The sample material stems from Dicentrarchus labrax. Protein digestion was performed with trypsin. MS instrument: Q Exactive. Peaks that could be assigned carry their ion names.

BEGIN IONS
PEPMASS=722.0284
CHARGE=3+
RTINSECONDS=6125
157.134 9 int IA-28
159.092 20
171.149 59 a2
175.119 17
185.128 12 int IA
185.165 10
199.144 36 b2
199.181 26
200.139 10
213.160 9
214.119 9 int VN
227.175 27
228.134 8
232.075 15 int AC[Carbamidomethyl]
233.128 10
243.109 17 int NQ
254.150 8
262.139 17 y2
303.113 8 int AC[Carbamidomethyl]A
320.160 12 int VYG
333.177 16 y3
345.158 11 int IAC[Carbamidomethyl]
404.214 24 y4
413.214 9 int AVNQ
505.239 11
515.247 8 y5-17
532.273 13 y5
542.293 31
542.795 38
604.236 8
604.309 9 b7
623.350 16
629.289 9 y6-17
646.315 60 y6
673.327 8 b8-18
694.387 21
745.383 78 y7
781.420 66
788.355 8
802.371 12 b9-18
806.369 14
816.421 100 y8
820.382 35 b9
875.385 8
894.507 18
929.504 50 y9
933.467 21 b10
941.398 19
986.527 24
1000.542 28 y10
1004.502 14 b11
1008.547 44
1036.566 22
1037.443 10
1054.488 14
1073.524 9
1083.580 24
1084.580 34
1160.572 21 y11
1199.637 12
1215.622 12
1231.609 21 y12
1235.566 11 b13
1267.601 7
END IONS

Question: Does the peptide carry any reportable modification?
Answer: The answer is yes: carbamidomethylation on C12.

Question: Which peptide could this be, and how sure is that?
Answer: {"VVYGGGASEIAC[Carbamidomethyl]ALAVNQAADK": "almost certain, 99%"}

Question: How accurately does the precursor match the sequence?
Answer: We calculate m/z 722.0283, so the error is +0.2 ppm.

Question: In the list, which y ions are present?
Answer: y2, y3, y4, y5, y6, y7, y8, y9, y10, y11 and y12.

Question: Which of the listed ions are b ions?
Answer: b2, b7, b9, b10, b11 and b13.

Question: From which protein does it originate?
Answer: T-complex protein 1 subunit epsilon (A0A8C4HYI5), residues 444 to 465 (not unique: other genes encoding it, 3).